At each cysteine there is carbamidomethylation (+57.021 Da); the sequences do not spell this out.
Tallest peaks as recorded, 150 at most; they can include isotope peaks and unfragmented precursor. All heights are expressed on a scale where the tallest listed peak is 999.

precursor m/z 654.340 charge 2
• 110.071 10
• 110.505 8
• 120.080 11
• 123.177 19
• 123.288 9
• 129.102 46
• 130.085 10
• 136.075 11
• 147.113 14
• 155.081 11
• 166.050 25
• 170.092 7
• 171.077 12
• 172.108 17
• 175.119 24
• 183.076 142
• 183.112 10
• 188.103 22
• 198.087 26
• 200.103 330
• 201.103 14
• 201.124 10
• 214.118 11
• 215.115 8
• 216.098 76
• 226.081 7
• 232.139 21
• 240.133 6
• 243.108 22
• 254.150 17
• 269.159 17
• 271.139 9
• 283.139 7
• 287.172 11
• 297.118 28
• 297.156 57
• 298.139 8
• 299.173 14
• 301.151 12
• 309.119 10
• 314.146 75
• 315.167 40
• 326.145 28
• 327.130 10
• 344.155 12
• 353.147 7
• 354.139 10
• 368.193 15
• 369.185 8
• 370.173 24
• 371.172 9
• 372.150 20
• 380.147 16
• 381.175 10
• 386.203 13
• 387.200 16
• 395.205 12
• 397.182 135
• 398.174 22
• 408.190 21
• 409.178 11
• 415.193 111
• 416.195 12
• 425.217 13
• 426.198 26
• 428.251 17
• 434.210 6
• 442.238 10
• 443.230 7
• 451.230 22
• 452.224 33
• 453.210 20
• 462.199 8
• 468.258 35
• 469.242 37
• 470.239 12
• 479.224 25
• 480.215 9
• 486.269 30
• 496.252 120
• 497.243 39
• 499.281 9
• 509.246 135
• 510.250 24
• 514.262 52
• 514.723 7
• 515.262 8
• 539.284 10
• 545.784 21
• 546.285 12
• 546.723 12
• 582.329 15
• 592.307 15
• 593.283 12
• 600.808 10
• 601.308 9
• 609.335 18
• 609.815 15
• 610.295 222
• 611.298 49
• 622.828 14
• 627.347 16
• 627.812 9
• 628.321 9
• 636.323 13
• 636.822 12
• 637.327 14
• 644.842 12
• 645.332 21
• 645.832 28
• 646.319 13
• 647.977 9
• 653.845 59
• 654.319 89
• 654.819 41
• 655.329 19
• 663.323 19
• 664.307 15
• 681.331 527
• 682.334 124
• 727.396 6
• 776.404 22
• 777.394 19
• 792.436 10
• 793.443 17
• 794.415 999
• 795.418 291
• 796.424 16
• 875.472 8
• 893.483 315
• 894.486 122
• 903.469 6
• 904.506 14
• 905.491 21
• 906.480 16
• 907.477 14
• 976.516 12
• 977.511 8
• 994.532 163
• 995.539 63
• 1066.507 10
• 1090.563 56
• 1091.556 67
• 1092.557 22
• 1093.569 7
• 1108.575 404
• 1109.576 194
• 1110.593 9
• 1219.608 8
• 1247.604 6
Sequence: AQNTVIATGGYGR, very strong
Elemental formula: C55H90N18O19
Intensity explained: 81%
Backbone bonds with an ion: 11 of 12
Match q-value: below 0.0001
From protein: Succinate dehydrogenase [ubiquinone] flavoprotein subunit, mitochondrial (sdha, A0A8D3BMB4)
Species: Scophthalmus maximus
Residues the ladder does not order: A1-Q2
Interpreted peaks: 175.119 y1 | 232.139 y2 | 395.205 y3 | 452.224 y4 | 509.246 y5 | 610.295 y6 | 681.331 y7 | 794.415 y8 | 893.483 y9 | 994.532 y10 | 1108.575 y11 | 200.103 b2 | 314.146 b3 | 415.193 b4 | 514.262 b5 | 627.347 b6 | 215.115 y2-NH3 | 663.323 y7-H2O | 664.307 y7-NH3 | 776.404 y8-H2O | 777.394 y8-NH3 | 875.472 y9-H2O | 976.516 y10-H2O | 1090.563 y11-H2O | 1091.556 y11-NH3 | 545.784 y11-H2O^2 | 1219.608 y12-NH3 | 609.815 y12-H2O^2 | 183.076 b2-NH3 | 297.118 b3-NH3 | 397.182 b4-H2O | 496.252 b5-H2O | 609.335 b6-H2O | 172.108 a2 | 387.200 a4 | 486.269 a5 | 645.332 precursor-H2O^2 | 645.832 precursor-NH3^2 | 183.112 int TV-H2O | 188.103 int NT-CO | 198.087 int NT-H2O | 201.124 int TV | 216.098 int NT | 243.108 int QN | 297.156 int NTV-H2O | 315.167 int NTV | 326.145 int QNT-H2O | 344.155 int QNT | 428.251 int NTVI | 136.075 Y immonium | 416.195 b4 isotope | 510.250 y5 isotope | 515.262 b5 isotope | 546.285 y11-H2O^2 isotope | 611.298 y6 isotope | 682.334 y7 isotope | 795.418 y8 isotope | 796.424 y8 2nd isotope | 894.486 y9 isotope | 977.511 y10-H2O isotope | 995.539 y10 isotope | 1092.557 y11-NH3 isotope | 1093.569 y11-NH3 2nd isotope | 1109.576 y11 isotope

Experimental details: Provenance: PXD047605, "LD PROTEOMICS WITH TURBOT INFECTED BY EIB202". Taxonomy: Scophthalmus maximus. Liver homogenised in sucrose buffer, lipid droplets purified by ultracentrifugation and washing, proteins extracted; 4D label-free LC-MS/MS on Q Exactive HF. The sample: material: liver lipid droplets; time: 48 hours post-injection; treatment: PBS injection (control). The protein sample was treated with trypsin for digestion. The instrument in this experiment was Q Exactive HF; ions were fragmented by HCD.